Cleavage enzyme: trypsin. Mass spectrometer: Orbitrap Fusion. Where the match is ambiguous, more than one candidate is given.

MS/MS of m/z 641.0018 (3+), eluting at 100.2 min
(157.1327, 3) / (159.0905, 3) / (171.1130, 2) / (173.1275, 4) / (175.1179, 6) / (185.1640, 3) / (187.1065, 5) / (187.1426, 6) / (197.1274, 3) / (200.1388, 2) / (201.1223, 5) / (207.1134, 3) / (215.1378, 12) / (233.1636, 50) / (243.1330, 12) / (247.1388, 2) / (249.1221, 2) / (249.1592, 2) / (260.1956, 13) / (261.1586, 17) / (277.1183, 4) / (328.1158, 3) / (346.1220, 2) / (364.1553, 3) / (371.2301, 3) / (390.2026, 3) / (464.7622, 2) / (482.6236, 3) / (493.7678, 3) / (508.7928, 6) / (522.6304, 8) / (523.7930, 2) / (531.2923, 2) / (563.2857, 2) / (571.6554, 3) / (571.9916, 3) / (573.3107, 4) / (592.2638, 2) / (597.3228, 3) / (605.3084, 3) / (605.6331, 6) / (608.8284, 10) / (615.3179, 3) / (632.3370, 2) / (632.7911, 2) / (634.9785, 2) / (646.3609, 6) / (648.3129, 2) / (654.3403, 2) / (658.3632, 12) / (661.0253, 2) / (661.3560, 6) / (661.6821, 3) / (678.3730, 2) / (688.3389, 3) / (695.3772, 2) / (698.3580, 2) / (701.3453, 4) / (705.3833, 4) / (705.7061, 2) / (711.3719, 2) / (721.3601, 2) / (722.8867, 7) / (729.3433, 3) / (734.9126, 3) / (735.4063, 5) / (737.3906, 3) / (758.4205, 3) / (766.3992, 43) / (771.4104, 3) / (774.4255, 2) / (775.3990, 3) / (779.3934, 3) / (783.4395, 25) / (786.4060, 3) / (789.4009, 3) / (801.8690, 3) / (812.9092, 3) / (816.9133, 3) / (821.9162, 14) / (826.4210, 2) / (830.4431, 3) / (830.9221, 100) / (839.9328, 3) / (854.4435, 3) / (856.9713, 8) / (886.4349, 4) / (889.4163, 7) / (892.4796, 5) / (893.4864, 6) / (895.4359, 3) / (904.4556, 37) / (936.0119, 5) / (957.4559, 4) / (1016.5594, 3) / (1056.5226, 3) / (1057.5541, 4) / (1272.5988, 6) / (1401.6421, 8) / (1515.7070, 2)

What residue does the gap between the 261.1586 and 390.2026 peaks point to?
The gap is 129.0440, which matches glutamate (E), residue mass 129.0426.

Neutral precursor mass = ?
A neutral mass of 1919.984 Da follows from (m/z − 1.00728) × 3.

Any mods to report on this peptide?
No, there is none to report.

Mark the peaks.
830.92 → y15^2
233.16 → a2
766.40 → y14^2
904.46 → y16^2
261.16 → b2
821.92 → y15-18^2
260.20 → y2
215.14 → internal EI-28
243.13 → internal EI
658.36 → y12^2
608.83 → y11^2
722.89 → y13^2
508.79 → y9^2
201.12 → internal TV
573.31 → y10^2
173.13 → internal TV-28
277.12 → internal FE
371.23 → y3-18
390.20 → b3
328.12 → internal ESE-18
1016.56 → y9
249.12 → internal FE-28
171.11 → internal VA
346.12 → internal ESE

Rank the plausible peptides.
LFESEVAEVRDGTVEIK
Chance of being right: 99%
Other contenders: n/a

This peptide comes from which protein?
Transcription termination/antitermination protein NusA (nusA, A0A3E2VD11, Enterocloster citroniae), residues 207 to 223; it is shared, with other genes numbering 2.

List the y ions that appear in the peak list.
y2, y9, y10, y11, y12, y13, y14, y15 and y16.

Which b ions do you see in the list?
b2 and b3.